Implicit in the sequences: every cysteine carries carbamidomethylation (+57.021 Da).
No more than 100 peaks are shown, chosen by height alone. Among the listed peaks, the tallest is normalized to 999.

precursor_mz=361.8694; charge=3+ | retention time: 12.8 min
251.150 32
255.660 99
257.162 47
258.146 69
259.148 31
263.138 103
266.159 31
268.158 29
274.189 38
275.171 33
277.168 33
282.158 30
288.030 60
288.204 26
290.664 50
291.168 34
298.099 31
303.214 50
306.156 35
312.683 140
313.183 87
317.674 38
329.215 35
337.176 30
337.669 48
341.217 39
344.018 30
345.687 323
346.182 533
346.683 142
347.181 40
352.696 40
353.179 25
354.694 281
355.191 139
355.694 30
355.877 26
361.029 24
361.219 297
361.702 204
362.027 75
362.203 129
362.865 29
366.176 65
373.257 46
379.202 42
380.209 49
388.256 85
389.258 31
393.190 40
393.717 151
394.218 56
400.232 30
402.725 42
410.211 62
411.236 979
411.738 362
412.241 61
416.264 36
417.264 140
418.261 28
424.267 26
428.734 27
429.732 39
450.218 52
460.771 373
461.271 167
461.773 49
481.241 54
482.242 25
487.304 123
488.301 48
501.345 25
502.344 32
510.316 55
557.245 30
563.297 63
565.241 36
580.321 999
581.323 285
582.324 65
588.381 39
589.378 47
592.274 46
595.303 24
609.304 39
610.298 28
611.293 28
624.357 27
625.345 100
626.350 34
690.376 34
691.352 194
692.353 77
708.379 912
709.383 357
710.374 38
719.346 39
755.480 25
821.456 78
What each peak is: 303.214 y2; 417.264 y3; 580.321 y4; 290.664 y4^2+; 708.379 y5; 354.694 y5^2+; 821.456 y6; 411.236 y6^2+; 460.771 y7^2+; 263.138 b2; 400.232 y3-17; 563.297 y4-17; 691.352 y5-17; 346.182 y5-17^2+; 402.725 y6-17^2+; 341.217 VIQ internal; 291.168 y4^2+ isotope; 346.683 y5-17^2+ isotope; 347.181 y5-17^2+ 2nd isotope; 411.738 y6^2+ isotope; 412.241 y6^2+ 2nd isotope; 461.271 y7^2+ isotope; 461.773 y7^2+ 2nd isotope; 581.323 y4 isotope; 582.324 y4 2nd isotope; 692.353 y5-17 isotope; 709.383 y5 isotope
Best hit: YVIQYNKR (confident)
PTMs: none; Formula: C50H78N14O13; Organism: Myxococcus xanthus; Termini: one end was not made by the enzyme; Stretches of unproven order: K7-R8

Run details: The biological material was derived from Myxococcus xanthus DK 1622. Recorded for this sample: strain: DK1622 background; material: cells. Proteins were cut into peptides with trypsin. MS2 spectra: HCD, acquired on Orbitrap Exploris 480.